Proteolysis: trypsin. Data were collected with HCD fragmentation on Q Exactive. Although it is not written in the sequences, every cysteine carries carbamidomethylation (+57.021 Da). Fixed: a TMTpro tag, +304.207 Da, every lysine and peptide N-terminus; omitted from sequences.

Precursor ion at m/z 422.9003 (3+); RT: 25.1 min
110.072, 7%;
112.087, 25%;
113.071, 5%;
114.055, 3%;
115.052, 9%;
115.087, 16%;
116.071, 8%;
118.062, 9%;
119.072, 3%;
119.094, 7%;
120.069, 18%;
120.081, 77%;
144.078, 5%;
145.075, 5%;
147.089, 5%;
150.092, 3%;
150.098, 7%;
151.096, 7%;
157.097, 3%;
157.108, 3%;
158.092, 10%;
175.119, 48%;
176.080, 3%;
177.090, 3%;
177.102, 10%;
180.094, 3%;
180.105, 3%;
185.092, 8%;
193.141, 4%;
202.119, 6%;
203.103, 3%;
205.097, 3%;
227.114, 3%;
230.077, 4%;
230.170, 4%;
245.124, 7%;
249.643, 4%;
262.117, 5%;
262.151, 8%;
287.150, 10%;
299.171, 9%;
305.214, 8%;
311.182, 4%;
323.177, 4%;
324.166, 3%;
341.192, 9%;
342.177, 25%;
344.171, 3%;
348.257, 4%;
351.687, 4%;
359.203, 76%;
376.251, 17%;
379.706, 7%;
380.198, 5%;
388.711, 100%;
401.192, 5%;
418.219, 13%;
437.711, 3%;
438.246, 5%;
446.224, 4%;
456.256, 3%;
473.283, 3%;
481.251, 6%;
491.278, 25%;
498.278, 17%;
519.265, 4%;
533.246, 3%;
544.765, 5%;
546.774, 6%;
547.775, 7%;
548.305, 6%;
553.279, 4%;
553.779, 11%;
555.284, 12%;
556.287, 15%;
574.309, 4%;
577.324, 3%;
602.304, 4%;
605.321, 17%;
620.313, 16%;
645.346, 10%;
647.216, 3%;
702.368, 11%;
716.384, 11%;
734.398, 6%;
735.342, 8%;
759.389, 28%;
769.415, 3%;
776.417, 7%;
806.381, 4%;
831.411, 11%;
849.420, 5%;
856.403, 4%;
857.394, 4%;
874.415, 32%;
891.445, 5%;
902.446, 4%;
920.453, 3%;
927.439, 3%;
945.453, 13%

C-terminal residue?
Arginine, i.e. R.

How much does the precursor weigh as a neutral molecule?
1265.679 Da. Working: subtract the proton mass 1.00728 from the m/z, then multiply by 3.

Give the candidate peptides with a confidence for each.
ADGGFRPSR, 0.99

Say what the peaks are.
y(7)^2+ (388.711), Imm-F (120.081), y(3) (359.203), y(1) (175.119), y(8)-NH3 (874.415), y(7)-NH3 (759.389), Imm-R-NH3 (112.087), y(3)-NH3 (342.177), b(2) (491.278), b(1) (376.251), y(4)-NH3 (498.278), b(4) (605.321), int. GGFR (418.219), y(6)-NH3 (702.368), y(5)-NH3 (645.346), y(1)-NH3 (158.092), int. GF-CO (177.102), y(3)-H2O (341.192), int. PS (185.092), y(2) (262.151), tag ion (305.214), y(7) (776.417), y(2)-NH3 (245.124), y(7)-H2O^2+ (379.706), b(3) (548.305), int. GGF (262.117), y(7)-NH3^2+ (380.198), y(8) (891.445), y(4)-NH3^2+ (249.643), a(1) (348.257), y(5)-NH3^2+ (323.177), int. DGG (230.077), y(6)-NH3^2+ (351.687), y(8)^2+ (446.224), a(4) (577.324), y(3)^2+ (180.105), int. GF (205.097), y(1)-H2O (157.108), y(8)-NH3^2+ (437.711), int. PS-CO (157.097)